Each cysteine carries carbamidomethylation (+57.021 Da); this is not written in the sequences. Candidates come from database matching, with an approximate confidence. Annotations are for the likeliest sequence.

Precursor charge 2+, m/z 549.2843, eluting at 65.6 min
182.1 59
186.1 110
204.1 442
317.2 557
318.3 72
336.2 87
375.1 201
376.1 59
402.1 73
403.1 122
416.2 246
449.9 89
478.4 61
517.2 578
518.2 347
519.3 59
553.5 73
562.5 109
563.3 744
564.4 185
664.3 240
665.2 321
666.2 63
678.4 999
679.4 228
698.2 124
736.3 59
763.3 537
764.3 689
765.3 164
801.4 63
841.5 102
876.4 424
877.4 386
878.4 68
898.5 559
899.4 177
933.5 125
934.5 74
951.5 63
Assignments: 182.1: b2-18; 186.1: y2-18; 204.1: y2; 317.2: y3; 402.1: b4-18; 403.1: b4-17; 416.2: y4; 449.9: y8^2; 517.2: b5-18; 563.3: y5; 564.4: y5 M+1; 664.3: b6-18; 665.2: b6-17; 666.2: b6-17 M+1; 678.4: y6; 679.4: y6 M+1; 763.3: b7-18; 764.3: b7-17; 765.3: b7-17 M+1; 841.5: y7; 876.4: b8-18; 898.5: y8; 899.4: y8 M+1; 933.5: b9-18
Best match: QAGYDFVIGK
Conf.: 0.99
Modifications: none
Molecular formula: C51H76N12O15
Error: -1.1 ppm
Cleavages seen: 7 of 9
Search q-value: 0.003
Taxon: Mesomycoplasma hyopneumoniae
Precursor neutral mass: 1096.554 Da

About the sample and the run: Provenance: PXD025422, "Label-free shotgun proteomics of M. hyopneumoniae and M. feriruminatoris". Species in the dataset: Mesomycoplasma hyopneumoniae 232 and Mycoplasma feriruminatoris. Experimental condition: strain: 232; material: cells; medium: Hayflick medium without glucose with 0.5% sodium pyruvate; time: 48 h growth. The sample was digested using trypsin. Mass spectrometer: LTQ Orbitrap Velos. Fragmentation method: CID. The fragment scans are low resolution (about ±0.5 m/z).